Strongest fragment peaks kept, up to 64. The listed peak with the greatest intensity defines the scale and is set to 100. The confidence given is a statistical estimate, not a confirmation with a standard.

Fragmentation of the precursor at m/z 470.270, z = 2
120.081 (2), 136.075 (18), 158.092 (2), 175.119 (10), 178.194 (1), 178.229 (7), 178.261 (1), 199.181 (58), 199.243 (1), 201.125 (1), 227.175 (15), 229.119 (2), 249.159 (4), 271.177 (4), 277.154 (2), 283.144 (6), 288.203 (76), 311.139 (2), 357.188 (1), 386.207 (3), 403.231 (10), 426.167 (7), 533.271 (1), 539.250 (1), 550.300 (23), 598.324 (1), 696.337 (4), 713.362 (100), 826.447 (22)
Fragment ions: 175.119 y1; 288.203 y2; 403.231 y3; 550.300 y4; 713.362 y5; 357.188 y5^2+; 826.447 y6; 227.175 b2; 158.092 y1-17; 271.177 y2-17; 386.207 y3-17; 533.271 y4-17; 696.337 y5-17; 199.181 a2; 201.125 int DL-28; 229.119 int DL; 249.159 int LY-28; 277.154 int LY; 283.144 int YF-28; 311.139 int YF; 426.167 int YFD; 539.250 int LYFD; 120.081 imm(F); 136.075 imm(Y)
Rank 1: LLYFDLR (99%)
Matched intensity: 97%
Bond coverage: 6 of 6
Order not shown by the fragments: none

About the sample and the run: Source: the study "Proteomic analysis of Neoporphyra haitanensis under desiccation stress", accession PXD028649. Material from Pyropia haitanensis was analysed. Sample conditions: material: thalli; treatment: desiccation to 5% relative water content. Protease: trypsin. Measured on Orbitrap Fusion Lumos (HCD).